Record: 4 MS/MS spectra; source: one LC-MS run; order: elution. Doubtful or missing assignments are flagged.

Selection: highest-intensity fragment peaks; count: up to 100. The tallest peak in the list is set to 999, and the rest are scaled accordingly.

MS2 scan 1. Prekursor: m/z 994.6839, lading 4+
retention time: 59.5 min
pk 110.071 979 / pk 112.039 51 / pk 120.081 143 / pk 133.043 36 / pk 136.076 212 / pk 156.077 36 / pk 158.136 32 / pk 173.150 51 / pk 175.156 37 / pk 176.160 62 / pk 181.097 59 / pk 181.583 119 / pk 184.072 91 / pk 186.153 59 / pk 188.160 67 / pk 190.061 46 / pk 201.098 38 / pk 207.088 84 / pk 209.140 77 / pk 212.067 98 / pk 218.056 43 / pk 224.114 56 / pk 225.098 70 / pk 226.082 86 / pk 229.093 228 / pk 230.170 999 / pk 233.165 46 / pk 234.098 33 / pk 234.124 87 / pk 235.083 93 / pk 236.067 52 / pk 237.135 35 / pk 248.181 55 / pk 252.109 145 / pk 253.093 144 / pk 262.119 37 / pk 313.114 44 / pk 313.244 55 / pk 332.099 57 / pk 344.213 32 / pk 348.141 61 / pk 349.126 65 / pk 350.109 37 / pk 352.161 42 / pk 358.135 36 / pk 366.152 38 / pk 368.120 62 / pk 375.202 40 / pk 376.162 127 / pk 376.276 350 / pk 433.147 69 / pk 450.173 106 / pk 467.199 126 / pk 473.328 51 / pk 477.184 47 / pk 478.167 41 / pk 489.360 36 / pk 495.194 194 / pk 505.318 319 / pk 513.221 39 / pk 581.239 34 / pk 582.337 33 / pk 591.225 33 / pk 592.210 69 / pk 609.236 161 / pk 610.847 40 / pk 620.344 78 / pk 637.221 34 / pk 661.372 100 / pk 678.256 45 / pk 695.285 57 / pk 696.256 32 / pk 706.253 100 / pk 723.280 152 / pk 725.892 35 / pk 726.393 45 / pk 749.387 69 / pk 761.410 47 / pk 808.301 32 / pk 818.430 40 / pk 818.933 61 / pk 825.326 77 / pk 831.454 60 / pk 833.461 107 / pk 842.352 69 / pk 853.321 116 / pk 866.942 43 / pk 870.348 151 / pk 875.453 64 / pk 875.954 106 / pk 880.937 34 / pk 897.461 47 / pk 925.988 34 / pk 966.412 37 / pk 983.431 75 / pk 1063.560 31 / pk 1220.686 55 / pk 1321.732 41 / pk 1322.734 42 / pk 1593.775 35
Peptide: [Acetyl]-SNNHNNFIYC[Carbamidomethyl]S[Phospho]GTEDDHVNNAETGGK[TMT6plex]EDEK[TMT6plex], 0.45 or [Acetyl]-SNNHNNFIY[Phospho]C[Carbamidomethyl]SGTEDDHVNNAETGGK[TMT6plex]EDEK[TMT6plex], 0.30 or [Acetyl]-SNNHNNFIYC[Carbamidomethyl]SGT[Phospho]EDDHVNNAETGGK[TMT6plex]EDEK[TMT6plex], 0.25
Labelled peaks (first sequence):
ion	m/z
intact tag	230.17
imm(H)	110.07
y(1)	376.28
y(2)	505.32
int. NN	229.09
imm(Y)	136.08
b(4)	495.19
b(5)	609.24
b(6)	723.28
b(7)	870.35
int. NH	252.11
int. DH	253.09
imm(F)	120.08
int. NNF	376.16
a(4)	467.20
b(7)-17	853.32
y(12)^2 iso1	875.95
b(6)-17	706.25
y(8)^2	661.37
int. NF-28	234.12
b(2)-18	226.08
y(3)	620.34
int. HV-28	209.14
b(8)	983.43
int. DH-28	225.10
b(5)-17	592.21
a(7)	842.35
y(4)	749.39
y(12)^2	875.45
int. DDH	368.12
y(11)^2 iso1	818.93
a(6)	695.29
int. NH-28	224.11
y(7)	1220.69
b(4)-18	477.18
y(10)^2	761.41
y(9)^2 iso1	726.39
y(12)-17^2	866.94
int. DHV	352.16
y(8) iso1	1322.73
b(4)-17	478.17
y(8)	1321.73
int. NFI	375.20
y(11)^2	818.43
y(7)^2	610.85
int. HNNF	513.22
int. NNH	366.15
int. NN-28	201.10
int. NF	262.12
b(8)-17	966.41
b(3)	358.14
imm(C(cam))	133.04
y(9)^2	725.89
int. HV	237.14
a(5)	581.24
y(6)^2	582.34
b(5)-18	591.23

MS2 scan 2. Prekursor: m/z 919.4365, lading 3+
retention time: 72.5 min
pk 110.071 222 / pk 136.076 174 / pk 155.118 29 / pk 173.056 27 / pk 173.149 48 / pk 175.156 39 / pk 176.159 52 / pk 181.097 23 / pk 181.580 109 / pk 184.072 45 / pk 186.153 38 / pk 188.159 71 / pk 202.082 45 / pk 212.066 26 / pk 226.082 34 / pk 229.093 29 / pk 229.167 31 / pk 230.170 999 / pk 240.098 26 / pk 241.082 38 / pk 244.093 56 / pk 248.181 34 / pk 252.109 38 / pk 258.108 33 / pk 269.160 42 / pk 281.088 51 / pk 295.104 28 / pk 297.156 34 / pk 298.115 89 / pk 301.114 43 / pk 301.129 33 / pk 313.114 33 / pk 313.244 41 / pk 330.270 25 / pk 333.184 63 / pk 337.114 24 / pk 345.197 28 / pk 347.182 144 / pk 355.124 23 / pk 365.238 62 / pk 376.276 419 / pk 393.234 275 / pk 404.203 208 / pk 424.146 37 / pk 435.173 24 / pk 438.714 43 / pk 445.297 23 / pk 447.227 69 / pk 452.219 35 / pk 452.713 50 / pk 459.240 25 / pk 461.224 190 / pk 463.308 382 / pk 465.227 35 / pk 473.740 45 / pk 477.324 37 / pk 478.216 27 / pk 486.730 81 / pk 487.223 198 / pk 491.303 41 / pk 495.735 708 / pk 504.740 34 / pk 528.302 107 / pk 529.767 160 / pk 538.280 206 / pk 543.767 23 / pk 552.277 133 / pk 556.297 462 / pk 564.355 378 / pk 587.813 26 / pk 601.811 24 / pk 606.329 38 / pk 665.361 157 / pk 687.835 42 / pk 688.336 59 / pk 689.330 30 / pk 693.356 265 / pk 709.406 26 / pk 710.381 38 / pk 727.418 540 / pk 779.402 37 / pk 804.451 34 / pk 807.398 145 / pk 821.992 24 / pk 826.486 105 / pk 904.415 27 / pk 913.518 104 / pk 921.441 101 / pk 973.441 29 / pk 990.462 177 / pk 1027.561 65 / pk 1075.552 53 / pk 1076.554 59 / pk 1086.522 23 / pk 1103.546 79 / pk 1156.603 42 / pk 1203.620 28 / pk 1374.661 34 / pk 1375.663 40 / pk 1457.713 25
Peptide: [TMT6plex]-YYHNNS[Phospho]IVGDQENSVYTSK[TMT6plex], 0.99
Labelled peaks:
ion	m/z
intact tag	230.17
b(6)-98^2	495.74
y(4)	727.42
b(2)	556.30
y(1)	376.28
y(2)	463.31
y(3)	564.36
b(1)	393.23
b(3)	693.36
imm(H)	110.07
b(4)^2	404.20
b(5)^2	461.22
b(6)-98	990.46
imm(Y)	136.08
a(3)	665.36
b(4)	807.40
b(3)^2	347.18
b(7)-98^2	552.28
a(2)	528.30
y(5)	826.49
y(6)	913.52
b(5)	921.44
b(7)-98	1103.55
y(7)	1027.56
a(1)	365.24
b(10)-98^2 iso1	688.34
int. DQ	244.09
int. S[Phospho]I	281.09
b(5)-17^2	452.71
int. NS	202.08
int. NS-18	184.07
int. GDQ	301.11
y(8)	1156.60
b(10)-98^2	687.84
b(10)-98 iso1	1375.66
int. HN	252.11
a(4)	779.40
b(5)-18^2	452.22
b(10)-98	1374.66
int. QE	258.11
int. YH	301.13
int. NN	229.09
int. GD	173.06
b(5)-17	904.42
int. QE-18	240.10
y(4)-18	709.41
b(8)-98^2	601.81
y(2)-18	445.30

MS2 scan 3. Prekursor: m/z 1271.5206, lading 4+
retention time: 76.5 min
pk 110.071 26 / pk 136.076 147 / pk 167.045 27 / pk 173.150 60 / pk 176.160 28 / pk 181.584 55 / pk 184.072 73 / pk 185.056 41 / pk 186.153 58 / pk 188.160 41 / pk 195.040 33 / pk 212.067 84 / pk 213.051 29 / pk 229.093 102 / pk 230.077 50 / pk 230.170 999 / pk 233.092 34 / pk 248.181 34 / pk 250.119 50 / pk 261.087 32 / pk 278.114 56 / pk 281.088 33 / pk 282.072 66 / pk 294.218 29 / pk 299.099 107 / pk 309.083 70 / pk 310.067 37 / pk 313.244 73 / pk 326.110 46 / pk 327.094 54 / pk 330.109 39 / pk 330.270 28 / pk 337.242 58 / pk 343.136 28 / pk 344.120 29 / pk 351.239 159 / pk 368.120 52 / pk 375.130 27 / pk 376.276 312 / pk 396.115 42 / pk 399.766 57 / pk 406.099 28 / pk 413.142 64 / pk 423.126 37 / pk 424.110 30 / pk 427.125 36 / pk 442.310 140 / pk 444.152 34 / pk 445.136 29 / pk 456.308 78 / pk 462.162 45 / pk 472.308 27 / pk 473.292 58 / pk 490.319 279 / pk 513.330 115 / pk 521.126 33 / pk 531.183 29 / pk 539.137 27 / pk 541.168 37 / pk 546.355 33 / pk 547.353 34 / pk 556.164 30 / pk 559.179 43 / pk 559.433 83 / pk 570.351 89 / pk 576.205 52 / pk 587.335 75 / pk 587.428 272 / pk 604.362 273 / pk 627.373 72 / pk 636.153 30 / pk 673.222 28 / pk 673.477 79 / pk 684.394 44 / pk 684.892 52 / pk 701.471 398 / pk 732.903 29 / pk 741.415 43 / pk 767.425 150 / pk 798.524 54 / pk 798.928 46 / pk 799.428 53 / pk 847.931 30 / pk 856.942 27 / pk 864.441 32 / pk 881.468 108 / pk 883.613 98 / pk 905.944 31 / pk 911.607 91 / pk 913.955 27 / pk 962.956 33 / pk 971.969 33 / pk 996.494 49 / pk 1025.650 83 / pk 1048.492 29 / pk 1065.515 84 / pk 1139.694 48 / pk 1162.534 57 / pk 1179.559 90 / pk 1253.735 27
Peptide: [TMT6plex]-K[TMT6plex]NPLNNNNNDDDDNNNDDNNNNYNS[Phospho]DNYNS[Phospho]DNYNNK[TMT6plex], 0.55 or [TMT6plex]-K[TMT6plex]NPLNNNNNDDDDNNNDDNNNNY[Phospho]NSDNYNS[Phospho]DNYNNK[TMT6plex], 0.30 or [TMT6plex]-K[TMT6plex]NPLNNNNNDDDDNNNDDNNNNYNSDNY[Phospho]NS[Phospho]DNYNNK[TMT6plex], 0.10
Labelled peaks (first sequence):
ion	m/z
intact tag	230.17
b(2)	701.47
y(1)	376.28
y(2)	490.32
y(3)	604.36
b(1)	587.43
b(2)^2	351.24
y(4)	767.43
imm(Y)	136.08
b(5)^2	513.33
y(5)	881.47
int. NN	229.09
a(4)	883.61
b(4)	911.61
y(8)-98	1179.56
b(6)^2	570.35
y(7)-98	1065.52
b(5)	1025.65
a(1)	559.43
a(2)	673.48
b(4)^2	456.31
y(3)-17	587.34
b(7)^2	627.37
y(2)-17	473.29
b(3)^2	399.77
int. NY	278.11
b(3)	798.52
b(10)^2 iso1	799.43
b(8)^2 iso1	684.89
int. ND	230.08
int. NY-28	250.12
y(6)	996.49
b(6)	1139.69
b(10)^2	798.93
b(8)^2	684.39
b(9)^2	741.42
b(13)-17^2	962.96
y(5)-17	864.44
b(11)-17^2	847.93
int. NND	344.12
b(1)^2	294.22
b(9)-17^2	732.90
int. NNN	343.14
b(12)^2	913.96
y(2)-18	472.31
b(7)	1253.74

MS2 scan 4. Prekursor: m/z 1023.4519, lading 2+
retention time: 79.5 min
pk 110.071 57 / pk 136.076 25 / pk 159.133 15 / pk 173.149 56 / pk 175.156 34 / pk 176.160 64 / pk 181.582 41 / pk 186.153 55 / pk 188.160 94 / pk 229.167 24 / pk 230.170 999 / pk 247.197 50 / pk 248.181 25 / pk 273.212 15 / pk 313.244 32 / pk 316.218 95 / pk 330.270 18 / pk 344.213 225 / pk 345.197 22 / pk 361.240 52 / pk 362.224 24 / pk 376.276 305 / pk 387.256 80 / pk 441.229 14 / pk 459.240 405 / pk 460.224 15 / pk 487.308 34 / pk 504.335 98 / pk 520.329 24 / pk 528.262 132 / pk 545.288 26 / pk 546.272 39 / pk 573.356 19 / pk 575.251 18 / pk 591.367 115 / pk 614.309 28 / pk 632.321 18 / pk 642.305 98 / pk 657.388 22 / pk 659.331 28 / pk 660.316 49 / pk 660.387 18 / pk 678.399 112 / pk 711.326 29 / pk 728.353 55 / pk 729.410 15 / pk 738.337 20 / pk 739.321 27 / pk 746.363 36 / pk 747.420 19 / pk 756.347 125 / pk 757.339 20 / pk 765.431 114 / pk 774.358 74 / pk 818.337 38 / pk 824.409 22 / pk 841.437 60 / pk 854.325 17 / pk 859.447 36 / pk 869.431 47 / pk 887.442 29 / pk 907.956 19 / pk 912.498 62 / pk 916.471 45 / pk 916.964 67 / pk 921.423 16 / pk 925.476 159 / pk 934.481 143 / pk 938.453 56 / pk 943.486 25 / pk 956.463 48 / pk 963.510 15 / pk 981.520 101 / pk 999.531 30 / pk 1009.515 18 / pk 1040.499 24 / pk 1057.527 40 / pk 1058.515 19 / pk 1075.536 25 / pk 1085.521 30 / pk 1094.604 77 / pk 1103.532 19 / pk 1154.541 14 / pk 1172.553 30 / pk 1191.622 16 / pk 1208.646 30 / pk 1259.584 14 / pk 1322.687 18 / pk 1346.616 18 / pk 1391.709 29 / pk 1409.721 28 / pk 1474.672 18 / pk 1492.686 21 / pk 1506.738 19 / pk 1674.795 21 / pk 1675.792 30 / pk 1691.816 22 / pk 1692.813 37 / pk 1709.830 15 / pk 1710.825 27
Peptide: [TMT6plex]-NDS[Phospho]NNLS[Phospho]FSSSQK[TMT6plex], 0.85 or [TMT6plex]-NDS[Phospho]NNLSFS[Phospho]SSQK[TMT6plex], 0.15
Labelled peaks (first sequence):
ion	m/z
intact tag	230.17
b(2)	459.24
y(1)	376.28
b(1)	344.21
b(3)-98	528.26
b(5)-98	756.35
y(3)	591.37
y(5)	765.43
y(4)	678.40
y(7)-98	981.52
y(2)	504.34
b(4)-98	642.31
a(1)	316.22
y(8)-98	1094.60
y(6)	912.50
b(6)-98	869.43
y(2)-17	487.31
y(9)-98	1208.65
y(5)-18	747.42
y(3)-18	573.36
y(4)-18	660.39
y(10)-98	1322.69
b(5)	854.33
b(2)-18	441.23

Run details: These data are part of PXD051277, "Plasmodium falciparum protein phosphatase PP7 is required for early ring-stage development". Material from Plasmodium falciparum 3D7 was analysed. The sample: strain: 3D7 DiCre PP7-HA:loxP; material: schizonts (saponin-lysed parasite pellet); medium: RPMI 1640 with Albumax II in human erythrocytes; extract: SMOAC phosphopeptide enrichment, basic reversed-phase fractionation; tmt channels: vehicle (DMSO) vs rapamycin-induced PP7 disruption, 5 each; fraction: fraction 4. Cleaved with trypsin. Instrument and fragmentation method: Orbitrap Eclipse, HCD.